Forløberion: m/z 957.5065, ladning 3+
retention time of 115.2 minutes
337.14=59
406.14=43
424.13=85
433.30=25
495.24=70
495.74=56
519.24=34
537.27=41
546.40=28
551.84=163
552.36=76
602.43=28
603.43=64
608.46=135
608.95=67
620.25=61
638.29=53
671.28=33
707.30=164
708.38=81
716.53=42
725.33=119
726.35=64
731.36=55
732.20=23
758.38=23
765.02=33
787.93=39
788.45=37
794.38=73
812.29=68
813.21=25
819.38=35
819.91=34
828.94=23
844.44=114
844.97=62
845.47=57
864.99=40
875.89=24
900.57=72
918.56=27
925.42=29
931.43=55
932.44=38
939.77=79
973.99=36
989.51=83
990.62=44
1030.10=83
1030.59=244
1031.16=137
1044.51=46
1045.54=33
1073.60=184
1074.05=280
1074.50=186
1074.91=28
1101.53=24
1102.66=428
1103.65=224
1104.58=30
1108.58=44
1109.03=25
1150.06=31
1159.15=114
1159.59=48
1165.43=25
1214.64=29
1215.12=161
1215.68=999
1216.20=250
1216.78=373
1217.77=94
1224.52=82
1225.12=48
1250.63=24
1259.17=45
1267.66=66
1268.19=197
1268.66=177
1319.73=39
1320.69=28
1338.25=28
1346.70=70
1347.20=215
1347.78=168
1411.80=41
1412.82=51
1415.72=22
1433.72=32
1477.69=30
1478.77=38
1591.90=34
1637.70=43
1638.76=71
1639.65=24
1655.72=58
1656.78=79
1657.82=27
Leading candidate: [TMTpro]-GALGLSDAILPVYLEEISSTLSGTC[Carbamidomethyl]
Match probability: 0.99
PTMs: a TMTpro tag on the N-terminus and carbamidomethylation on C25
Precursor mass error: +0.7 ppm
Bonds covered: 19 of 24
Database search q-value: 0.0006
Protein: Desferrioxamine E biosynthesis protein DesD, Siderophore synthetase superfamily, group C, Siderophore synthetase component, ligase (KY5_2924, A0A291Q8I5)
Measured neutral mass: 2869.498 Da
Cleavage: one end was not made by the enzyme
Peak annotations:
* 337.14 = y3
* 424.13 = y4
* 537.27 = y5
* 638.29 = y6
* 725.33 = y7
* 812.29 = y8
* 925.42 = y9
* 1655.72 = y15
* 433.30 = b2
* 546.40 = b3
* 603.43 = b4
* 716.53 = b5
* 918.56 = b7
* 989.51 = b8
* 1102.66 = b9
* 551.84 = b9++
* 1215.68 = b10
* 608.46 = b10++
* 1411.80 = b12
* 787.93 = b13++
* 844.44 = b14++
* 1030.10 = b17++
* 1074.05 = b18++
* 1224.52 = b21++
* 1268.19 = b22++
* 1347.20 = b24++
* 406.14 = y4-H2O
* 519.24 = y5-H2O
* 620.25 = y6-H2O
* 707.30 = y7-H2O
* 794.38 = y8-H2O
* 1215.12 = b21-H2O++
* 708.38 = y7-H2O isotope
* 726.35 = y7 isotope
* 813.21 = y8 isotope
* 990.62 = b8 isotope
* 1103.65 = b9 isotope

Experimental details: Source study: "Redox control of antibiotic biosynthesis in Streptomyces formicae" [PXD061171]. The sample comes from Streptomyces formicae. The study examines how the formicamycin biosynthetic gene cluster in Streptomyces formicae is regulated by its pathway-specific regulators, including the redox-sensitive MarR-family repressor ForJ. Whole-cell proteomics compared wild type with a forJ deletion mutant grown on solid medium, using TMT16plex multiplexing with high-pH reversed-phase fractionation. Conditions of this sample: material: whole-cell biomass; medium: SFM agar; time: 5 days growth. The digestion used trypsin. MS/MS on Orbitrap Eclipse, fragmentation by CID. Fragment m/z values are accurate only to about 0.5.